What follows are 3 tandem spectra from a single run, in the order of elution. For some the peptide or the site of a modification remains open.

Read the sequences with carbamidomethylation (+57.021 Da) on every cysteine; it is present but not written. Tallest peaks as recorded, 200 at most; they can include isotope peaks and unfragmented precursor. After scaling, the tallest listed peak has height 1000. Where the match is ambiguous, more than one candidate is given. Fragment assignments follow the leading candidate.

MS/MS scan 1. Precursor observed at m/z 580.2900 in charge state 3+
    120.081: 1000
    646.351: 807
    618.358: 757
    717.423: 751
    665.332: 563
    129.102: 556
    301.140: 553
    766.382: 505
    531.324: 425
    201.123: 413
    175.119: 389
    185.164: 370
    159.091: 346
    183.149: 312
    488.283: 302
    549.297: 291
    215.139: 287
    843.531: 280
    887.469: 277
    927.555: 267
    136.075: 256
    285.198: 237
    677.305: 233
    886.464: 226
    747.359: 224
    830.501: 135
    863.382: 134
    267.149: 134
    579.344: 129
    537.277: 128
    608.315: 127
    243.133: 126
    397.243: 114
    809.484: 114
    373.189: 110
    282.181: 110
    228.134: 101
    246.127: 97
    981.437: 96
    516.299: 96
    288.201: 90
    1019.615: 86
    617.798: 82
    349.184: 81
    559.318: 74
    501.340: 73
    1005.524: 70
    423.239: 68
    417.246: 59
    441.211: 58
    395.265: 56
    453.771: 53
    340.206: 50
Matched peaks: 120.08: immonium F, 175.12: y1, 185.16: a2, 228.13: int(IGG), 373.19: b3, 423.24: y3, 537.28: y4, 608.32: y5, 617.80: y13-H2O^2, 665.33: y6, 766.38: y7
Candidate: LVCIGGDGSLTGANTFR via the M+1 peak [highly likely, 90%]
Chemical formula: C73H120N22O25S; Organism: Caenorhabditis elegans; Observed mass: 1737.848 Da (M+1 peak)

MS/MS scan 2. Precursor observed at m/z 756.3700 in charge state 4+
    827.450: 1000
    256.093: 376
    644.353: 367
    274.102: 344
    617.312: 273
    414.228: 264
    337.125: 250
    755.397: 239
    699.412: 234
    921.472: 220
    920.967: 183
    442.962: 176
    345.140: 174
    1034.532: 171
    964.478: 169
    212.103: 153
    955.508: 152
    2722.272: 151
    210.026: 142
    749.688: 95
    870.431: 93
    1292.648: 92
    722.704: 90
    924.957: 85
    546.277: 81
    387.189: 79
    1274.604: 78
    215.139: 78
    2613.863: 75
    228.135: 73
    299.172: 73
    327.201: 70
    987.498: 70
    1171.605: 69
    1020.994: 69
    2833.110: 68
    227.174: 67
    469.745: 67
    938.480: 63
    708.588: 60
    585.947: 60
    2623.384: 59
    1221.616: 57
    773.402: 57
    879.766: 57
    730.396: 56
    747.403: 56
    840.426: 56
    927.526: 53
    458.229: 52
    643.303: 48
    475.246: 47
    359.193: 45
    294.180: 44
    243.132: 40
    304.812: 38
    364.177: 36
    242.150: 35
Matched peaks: 215.14: int(EI-CO), 227.17: int(LI), 242.15: int(IAG), 243.13: int(EI), 256.09: b3-H2O, 274.10: b3, 345.14: int(SEQ), 359.19: a4, 387.19: b4, 414.23: y7^2, 458.23: b5, 469.75: y8-NH3^2, 475.25: y3, 546.28: y4, 617.31: y5, 730.40: y6, 827.45: y7, 938.48: y8-NH3, 955.51: y8
Candidate: GSEIAGDTSVDEKYLIATSEQPIAAYHR via the M+1 peak [highly likely, 90%]
Chemical formula: C131H205N35O47; Organism: Caenorhabditis elegans; Observed mass: 3021.451 Da (M+1 peak)

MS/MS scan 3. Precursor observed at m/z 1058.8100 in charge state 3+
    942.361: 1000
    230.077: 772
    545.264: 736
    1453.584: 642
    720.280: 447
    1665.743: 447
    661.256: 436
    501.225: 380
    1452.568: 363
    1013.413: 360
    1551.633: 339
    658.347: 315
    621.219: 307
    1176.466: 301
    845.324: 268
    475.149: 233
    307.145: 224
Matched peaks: 230.08: b2, 307.15: y2, 475.15: b4-NH3, 501.23: y4, 621.22: b5, 661.26: y5, 720.28: b6
Candidate: DNFDEVINGNEFILVEFYAPWCGHCK via the M+1 peak [less likely, 30%]; else DNFDEVIN[Deamidated]GNEFILVEFYAPWCGHCK [less likely, 20%]; else DNFDEVINGN[Deamidated]EFILVEFYAPWCGHCK [less likely, 5%]
Deamidation and a 13C precursor both add about 1 Da.
Observed mass: 3173.408 Da (M+1 peak)

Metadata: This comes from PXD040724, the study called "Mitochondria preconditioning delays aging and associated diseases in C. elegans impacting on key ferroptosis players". Species: Caenorhabditis elegans. The study asks whether mild iron depletion, through frataxin silencing or the iron chelator bipyridine, protects C. elegans against hypoxia-, age- and proteotoxicity-induced neuromuscular decline, possibly by counteracting ferroptosis. Proteomics of worm lysates was used to examine the mechanism. The sample: material: whole worms; extract: tryptic digest of worm lysate. Peptides were produced with trypsin as the protease. Recorded on Q Exactive.